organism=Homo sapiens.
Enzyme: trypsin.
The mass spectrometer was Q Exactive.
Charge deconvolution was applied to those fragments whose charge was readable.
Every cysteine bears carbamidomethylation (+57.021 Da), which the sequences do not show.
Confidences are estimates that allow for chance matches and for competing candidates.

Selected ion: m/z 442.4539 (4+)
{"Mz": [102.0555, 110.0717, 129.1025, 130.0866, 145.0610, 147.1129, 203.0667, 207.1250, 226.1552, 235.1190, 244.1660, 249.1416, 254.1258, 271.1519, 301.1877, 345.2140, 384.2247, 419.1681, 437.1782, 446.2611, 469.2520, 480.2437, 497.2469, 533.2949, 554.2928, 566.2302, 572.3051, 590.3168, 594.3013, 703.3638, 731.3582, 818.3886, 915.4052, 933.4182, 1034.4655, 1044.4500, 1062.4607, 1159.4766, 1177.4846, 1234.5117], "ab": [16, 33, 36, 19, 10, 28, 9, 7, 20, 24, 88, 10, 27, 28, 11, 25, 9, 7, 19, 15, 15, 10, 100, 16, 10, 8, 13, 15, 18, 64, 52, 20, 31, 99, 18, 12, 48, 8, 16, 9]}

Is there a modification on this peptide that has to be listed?
Yes, the peptide bears deamidation on N10.

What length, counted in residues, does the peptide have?
The peptide has 16 residues.

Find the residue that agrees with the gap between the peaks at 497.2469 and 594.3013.
The interval measures 97.0544 and matches proline (P), residue mass 97.0528.

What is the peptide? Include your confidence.
NRPEPHSDEN[Deamidated]GSTTPK
Confidence: fairly high, 95%
Other possibilities: -

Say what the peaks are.
102.0555 imm. E | 110.0717 imm. H | 129.1025 y1-18 | 130.0866 y1-17 | 145.0610 GS internal | 147.1129 y1 | 203.0667 SD internal | 207.1250 PH-28 internal | 226.1552 y2-18 | 235.1190 PH internal | 244.1660 y2 | 254.1258 b2-17 | 271.1519 b2 | 345.2140 y3 | 437.1782 PHSD internal | 446.2611 y4 | 469.2520 a4 | 497.2469 b4 | 533.2949 y5 | 572.3051 y6-18 | 590.3168 y6 | 594.3013 b5 | 703.3638 a6 | 731.3582 b6 | 818.3886 b7 | 915.4052 b8-18 | 933.4182 b8 | 1034.4655 a9 | 1044.4500 b9-18 | 1062.4607 b9 | 1159.4766 b10-18 | 1177.4846 b10 | 1234.5117 b11

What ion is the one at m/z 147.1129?
Peak m/z 147.1129 -> y1: the last residue (K), charge 1+.

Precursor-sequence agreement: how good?
The deviation from the calculated m/z of 442.4540 is -0.1 ppm.

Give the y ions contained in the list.
y1, y2, y3, y4, y5 and y6.

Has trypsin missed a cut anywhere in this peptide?
None.